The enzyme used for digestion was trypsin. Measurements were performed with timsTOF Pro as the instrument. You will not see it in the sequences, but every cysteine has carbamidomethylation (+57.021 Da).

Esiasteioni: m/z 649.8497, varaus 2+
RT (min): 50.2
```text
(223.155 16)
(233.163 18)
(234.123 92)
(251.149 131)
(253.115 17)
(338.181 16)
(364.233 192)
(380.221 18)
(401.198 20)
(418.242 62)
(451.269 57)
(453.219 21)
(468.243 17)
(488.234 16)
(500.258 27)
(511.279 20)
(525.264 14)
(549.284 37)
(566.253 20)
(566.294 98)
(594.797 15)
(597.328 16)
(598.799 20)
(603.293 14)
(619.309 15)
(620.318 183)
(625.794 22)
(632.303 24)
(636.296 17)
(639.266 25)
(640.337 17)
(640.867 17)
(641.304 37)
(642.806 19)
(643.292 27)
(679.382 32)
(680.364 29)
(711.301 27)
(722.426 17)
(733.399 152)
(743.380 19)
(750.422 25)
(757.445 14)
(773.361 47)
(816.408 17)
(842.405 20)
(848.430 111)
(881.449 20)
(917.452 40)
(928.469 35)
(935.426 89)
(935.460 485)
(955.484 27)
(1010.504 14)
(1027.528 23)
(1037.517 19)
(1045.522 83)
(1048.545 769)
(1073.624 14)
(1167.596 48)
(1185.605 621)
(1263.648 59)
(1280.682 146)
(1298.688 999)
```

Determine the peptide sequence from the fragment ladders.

A neutral mass of 1297.685 Da follows from the precursor at m/z 649.8497 with charge 2+.

Stepping through the y ions from the C-terminus, beginning from water plus a proton (19.018):
y? 418.242: +399.224 = unidentified residues
y? 549.284: +131.042 = M
y? 620.318: +71.034 = A
y? 733.399: +113.081 = L/I
y? 848.430: +115.031 = D
y? 935.460: +87.030 = S
y? 1048.545: +113.085 = L/I
y? 1185.605: +137.060 = H
Final y -> MH+: 113.09 = L/I

b series (read from the N-terminus; start 1.007, a proton):
b2 251.149: +250.142 = possibly H + L/I
b3 364.233: +113.084 = L/I
b4 451.269: +87.036 = S
b5 566.294: +115.025 = D
b6 679.382: +113.088 = L/I
b7 750.422: +71.040 = A
b8 881.449: +131.027 = M
Interval from the last b ion to the full peptide (MH+ less H2O): 399.23 = unidentified residues

The steps fix LHLSDLAM[399.224], where a mass stands for residues that they leave open. Mass does not tell L from I, so L stands for either.

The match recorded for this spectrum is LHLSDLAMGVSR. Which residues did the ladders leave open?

GVSR weighs 399.223, for the gap of 399.224.
Whole peptide: calculated 1297.681 Da, measured 1297.685.

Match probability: 0.99
Identified fragments: 223.155: a2, 251.149: b2, 338.181: int(HLS), 364.233: b3, 418.242: y4, 451.269: b4, 468.243: y9^2, 549.284: y5, 566.294: b5, 603.293: y6-17, 620.318: y6, 679.382: b6, 733.399: y7, 750.422: b7, 848.430: y8, 881.449: b8, 917.452: y9-18, 935.460: y9, 1048.545: y10, 1167.596: y11-18, 1185.605: y11, 1298.688: precursor